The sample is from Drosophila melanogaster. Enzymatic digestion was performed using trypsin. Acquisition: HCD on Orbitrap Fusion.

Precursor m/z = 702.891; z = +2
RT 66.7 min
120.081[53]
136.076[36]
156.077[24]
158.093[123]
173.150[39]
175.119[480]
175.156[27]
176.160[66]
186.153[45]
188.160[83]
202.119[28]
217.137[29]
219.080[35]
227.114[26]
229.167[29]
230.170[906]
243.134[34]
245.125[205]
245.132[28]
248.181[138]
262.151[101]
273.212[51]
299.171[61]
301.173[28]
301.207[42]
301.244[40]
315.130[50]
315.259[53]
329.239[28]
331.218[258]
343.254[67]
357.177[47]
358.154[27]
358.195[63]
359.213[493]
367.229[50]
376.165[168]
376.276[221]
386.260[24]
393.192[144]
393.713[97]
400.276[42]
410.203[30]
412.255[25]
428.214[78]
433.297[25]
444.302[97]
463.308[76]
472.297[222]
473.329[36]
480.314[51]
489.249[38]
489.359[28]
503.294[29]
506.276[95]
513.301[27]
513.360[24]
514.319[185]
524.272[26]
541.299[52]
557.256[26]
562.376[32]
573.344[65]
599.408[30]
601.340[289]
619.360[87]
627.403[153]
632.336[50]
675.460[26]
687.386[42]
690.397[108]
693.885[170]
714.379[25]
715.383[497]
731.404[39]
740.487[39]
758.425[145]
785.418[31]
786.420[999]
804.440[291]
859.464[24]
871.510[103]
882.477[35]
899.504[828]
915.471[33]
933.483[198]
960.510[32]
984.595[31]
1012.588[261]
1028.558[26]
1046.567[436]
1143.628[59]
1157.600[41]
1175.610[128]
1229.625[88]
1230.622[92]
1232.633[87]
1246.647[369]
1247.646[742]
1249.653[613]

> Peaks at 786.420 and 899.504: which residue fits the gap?
The interval measures 113.084 and matches leucine or isoleucine (L/I), residue mass 113.084.

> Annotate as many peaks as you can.
y1-NH3 = 158.093; y1 = 175.119; internal-IM-CO = 217.137; internal-MS = 219.080; cleaved tag = 230.170; internal-LE = 243.134; y2-NH3 = 245.125; internal-IM = 245.132; y2 = 262.151; internal-NAL = 299.171; internal-ENA = 315.130; a1 = 331.218; internal-LEN = 357.177; b1 = 359.213; y3-NH3 = 376.165; y3 = 393.192; internal-NALI = 412.255; internal-LENA = 428.214; a2 = 444.302; b2 = 472.297; y4-NH3 = 489.249; y4 = 506.276; a3 = 573.344; b3 = 601.340; y5 = 619.360; a4 = 687.386; y6 = 690.397; precursor-H2O 2+ = 693.885; b4 = 715.383; a5 = 758.425; b5 = 786.420; y7 = 804.440; a6 = 871.510; b6-NH3 = 882.477; b6 = 899.504; y8-H2O = 915.471; y8 = 933.483; a7 = 984.595; b7 = 1012.588; y9-H2O = 1028.558; y9 = 1046.567; b8 = 1143.628

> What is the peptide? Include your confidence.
{"(+229.16)-ELENALIMSR": 0.99}